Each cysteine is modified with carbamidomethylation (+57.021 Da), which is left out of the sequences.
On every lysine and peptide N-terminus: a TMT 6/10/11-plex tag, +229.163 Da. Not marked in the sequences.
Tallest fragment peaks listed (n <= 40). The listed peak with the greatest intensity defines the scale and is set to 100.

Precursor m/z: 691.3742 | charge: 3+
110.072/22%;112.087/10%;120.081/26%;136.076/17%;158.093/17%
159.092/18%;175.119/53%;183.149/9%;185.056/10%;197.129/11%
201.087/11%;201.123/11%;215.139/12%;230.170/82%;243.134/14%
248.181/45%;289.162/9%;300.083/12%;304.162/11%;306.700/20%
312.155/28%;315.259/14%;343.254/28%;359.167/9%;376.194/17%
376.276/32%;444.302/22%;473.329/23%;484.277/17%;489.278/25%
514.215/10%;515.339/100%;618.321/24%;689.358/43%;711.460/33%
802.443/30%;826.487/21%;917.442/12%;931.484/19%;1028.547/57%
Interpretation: ITAPVDSDLEIAEISNR
Match confidence: very strong
Competing matches: none found
PTMs: only the fixed ones
Calculated monoisotopic mass: 2071.1000 Da
Precursor error: +0.4 ppm
Intensity explained: 72%
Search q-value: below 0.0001
Protein: 3-octaprenyl-4hydroxybenzoate decarboxylase (Synpcc7942_2588, Q31K01)
Location: 21-37
Precursor neutral mass: 2071.101 Da
Residues the ladder does not order: P4-V5, S7-D8
Peak annotations: 175.119 (y1) | 289.162 (y2) | 376.194 (y3) | 489.278 (y4) | 618.321 (y5) | 689.358 (y6) | 802.443 (y7) | 931.484 (y8) | 343.254 (b1) | 444.302 (b2) | 515.339 (b3) | 711.460 (b5) | 826.487 (b6) | 1028.547 (b8) | 158.093 (y1-NH3) | 359.167 (y3-NH3) | 315.259 (a1) | 197.129 (internal-PV) | 201.087 (internal-AE) | 201.123 (internal-IS) | 215.139 (internal-LE-CO) | 243.134 (internal-LE) | 312.155 (internal-PVD) | 514.215 (internal-PVDSD) | 112.087 (Imm-R-NH3) | 230.170 (whole tag)

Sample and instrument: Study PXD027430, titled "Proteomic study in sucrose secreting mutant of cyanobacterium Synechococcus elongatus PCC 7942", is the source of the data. The sample was prepared from Synechococcus elongatus PCC 7942 = FACHB-805. Experimental condition: strain: PCC 7942. Proteolytic enzyme: trypsin. Acquisition was done on Q Exactive HF.